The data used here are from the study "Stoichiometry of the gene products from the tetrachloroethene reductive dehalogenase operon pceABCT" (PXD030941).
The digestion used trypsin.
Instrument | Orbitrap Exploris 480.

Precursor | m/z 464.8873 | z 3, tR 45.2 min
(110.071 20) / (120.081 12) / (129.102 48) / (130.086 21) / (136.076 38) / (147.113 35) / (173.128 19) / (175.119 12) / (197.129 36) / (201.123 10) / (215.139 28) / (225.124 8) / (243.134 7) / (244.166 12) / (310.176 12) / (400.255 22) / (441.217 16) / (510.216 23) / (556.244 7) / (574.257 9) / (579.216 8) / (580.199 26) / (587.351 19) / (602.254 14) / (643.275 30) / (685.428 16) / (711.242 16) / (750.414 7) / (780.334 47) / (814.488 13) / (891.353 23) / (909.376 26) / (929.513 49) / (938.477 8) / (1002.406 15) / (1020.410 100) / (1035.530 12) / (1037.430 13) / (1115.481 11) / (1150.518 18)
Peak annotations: 147.113 y1, 310.176 y2, 441.217 y3, 556.244 y4, 643.275 y5, 780.334 y6, 909.376 y7, 1037.430 y8, 1150.518 y9, 243.134 b2, 129.102 y1-18, 130.086 y1-17, 1020.410 y8-17, 510.216 y8-18^2, 225.124 b2-18, 215.139 a2, 110.071 immonium H, 136.076 immonium Y
Shortlist:
#1 ELIQEHSDMYK 99%
PTMs: none; Calculated monoisotopic mass: 1391.6391 Da; Share of listed intensity explained: 57%; Cleavages seen: 9 of 10; Precursor neutral mass: 1391.640 Da